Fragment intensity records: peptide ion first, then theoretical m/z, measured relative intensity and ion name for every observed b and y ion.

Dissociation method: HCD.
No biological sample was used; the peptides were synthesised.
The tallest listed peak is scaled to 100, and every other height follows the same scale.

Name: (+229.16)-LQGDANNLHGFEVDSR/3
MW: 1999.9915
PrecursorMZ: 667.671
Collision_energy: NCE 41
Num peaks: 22
175.119 15 y1+
262.151 100 y2+
303.148 2 y5++
343.254 18 b1+
377.178 3 y3+
471.313 16 b2+
473.723 3 y8++
476.246 6 y4+
528.334 6 b3+
587.286 1 y10++
596.817 1 b9++
605.289 4 y5+
625.328 2 b10++
643.361 48 b4+
714.398 19 b5+
752.357 7 y6+
809.379 34 y7+
828.441 28 b6+
942.484 30 b7+
946.438 13 y8+
1055.568 6 b8+
1059.522 2 y9+

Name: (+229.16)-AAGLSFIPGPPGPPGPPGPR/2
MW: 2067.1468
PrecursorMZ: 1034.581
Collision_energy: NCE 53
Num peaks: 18
175.119 6 y1+
272.172 4 y2+
301.207 76 b1+
372.244 56 b2+
426.246 5 y4+
429.266 100 b3+
523.299 8 y5+
542.350 47 b4+
580.320 2 y6+
629.382 41 b5+
677.373 5 y7+
774.426 4 y8+
776.450 7 b6+
831.447 2 y9+
889.534 3 b7+
928.500 4 y10+
1025.553 2 y11+
1179.627 3 y13+

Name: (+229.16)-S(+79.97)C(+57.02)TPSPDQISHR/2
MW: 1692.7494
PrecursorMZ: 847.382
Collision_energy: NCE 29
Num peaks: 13
175.119 57 y1+
312.178 17 y2+
397.169 32 b1+
399.210 19 y3+
512.294 8 y4+
640.353 100 y5+
658.247 10 b3+
852.432 39 y7+
1036.517 91 y9+
1054.411 43 b7+
1137.565 14 y10+
1295.554 11 b9+
1297.595 26 y11+

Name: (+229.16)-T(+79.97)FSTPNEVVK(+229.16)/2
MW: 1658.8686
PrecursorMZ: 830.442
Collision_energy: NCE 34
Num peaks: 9
376.276 100 y1+
411.184 32 b1+
475.344 40 y2+
574.413 27 y3+
703.455 12 y4+
914.551 98 y6+
1015.599 20 y7+
1102.631 13 y8+
1249.699 33 y9+

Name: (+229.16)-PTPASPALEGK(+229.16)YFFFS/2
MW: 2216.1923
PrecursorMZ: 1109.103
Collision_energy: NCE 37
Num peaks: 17
428.271 100 b2+
596.361 41 b4+
683.393 47 b5+
754.448 61 b11++
835.980 55 b12++
851.482 14 b7+
909.514 45 b13++
964.567 8 b8+
983.048 32 b14++
1056.582 14 b15++
1067.576 4 y6+
1093.609 15 b9+
1124.598 20 y7+
1150.631 4 b10+
1253.640 9 y8+
1534.814 13 y11+
1789.936 7 y14+

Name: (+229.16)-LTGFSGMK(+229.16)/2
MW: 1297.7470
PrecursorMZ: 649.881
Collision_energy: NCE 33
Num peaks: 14
343.254 79 b1+
376.276 33 y1+
444.302 33 b2+
501.323 21 b3+
507.316 12 y2+
564.338 27 y3+
648.392 31 b4+
651.370 45 y4+
735.424 18 b5+
792.445 14 b6+
798.438 17 y5+
855.460 46 y6+
923.486 16 b7+
956.507 100 y7+

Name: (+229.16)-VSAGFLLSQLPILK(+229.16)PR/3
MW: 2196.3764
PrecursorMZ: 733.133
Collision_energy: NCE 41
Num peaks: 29
175.119 6 y1+
272.172 15 y2+
329.239 16 b1+
371.760 2 y4++
416.271 10 b2+
476.829 33 y6++
487.308 9 b3+
533.371 6 y7++
544.329 42 b4+
597.400 1 y8++
629.430 6 y3+
640.916 4 y9++
691.398 100 b5+
697.458 2 y10++
742.514 9 y4+
804.482 74 b6+
855.598 7 y5+
891.564 1 y14++
917.566 17 b7+
935.080 1 y15++
952.651 95 y6+
1004.598 11 b8+
1065.735 13 y7+
1132.656 6 b9+
1193.793 6 y8+
1245.740 3 b10+
1280.825 15 y9+
1393.909 6 y10+
1506.993 2 y11+

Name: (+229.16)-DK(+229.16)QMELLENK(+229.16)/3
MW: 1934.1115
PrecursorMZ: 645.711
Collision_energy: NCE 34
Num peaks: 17
345.197 18 b1+
351.731 6 b2++
376.276 30 y1+
415.760 16 b3++
481.281 20 b4++
490.319 41 y2+
545.802 100 b5++
602.344 95 b6++
619.361 45 y3+
658.886 42 b7++
723.407 29 b8++
732.445 32 y4+
780.429 14 b9++
795.968 30 y9++
845.529 18 y5+
974.572 12 y6+
1090.597 4 b5+

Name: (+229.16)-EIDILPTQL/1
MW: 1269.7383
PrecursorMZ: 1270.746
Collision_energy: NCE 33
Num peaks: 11
260.160 2 y2+
359.213 14 b1+
458.261 9 y4+
472.297 10 b2+
571.345 4 y5+
587.324 100 b3+
700.408 80 b4+
813.492 79 b5+
910.545 2 b6+
1011.592 4 b7+
1139.651 3 b8+

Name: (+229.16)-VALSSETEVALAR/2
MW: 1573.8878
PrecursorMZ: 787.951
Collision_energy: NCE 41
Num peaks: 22
175.119 100 y1+
246.156 17 y2+
329.239 96 b1+
359.240 11 y3+
400.276 84 b2+
430.277 16 y4+
513.360 36 b3+
529.346 37 y5+
600.392 26 b4+
658.388 6 y6+
687.424 16 b5+
759.436 19 y7+
816.466 24 b6+
888.479 5 y8+
917.514 14 b7+
975.511 8 y9+
1046.557 28 b8+
1062.543 16 y10+
1145.625 7 b9+
1175.627 11 y11+
1216.662 6 b10+
1246.664 23 y12+

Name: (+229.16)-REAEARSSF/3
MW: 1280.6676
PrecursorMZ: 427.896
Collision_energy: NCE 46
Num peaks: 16
166.086 96 y1+
193.639 52 b1++
253.118 23 y2+
258.161 26 b2++
293.679 20 b3++
358.200 100 b4++
386.271 15 b1+
393.719 30 b5++
496.251 12 y4+
567.289 54 y5+
586.351 10 b3+
696.331 25 y6+
715.394 34 b4+
767.368 18 y7+
786.431 30 b5+
896.411 17 y8+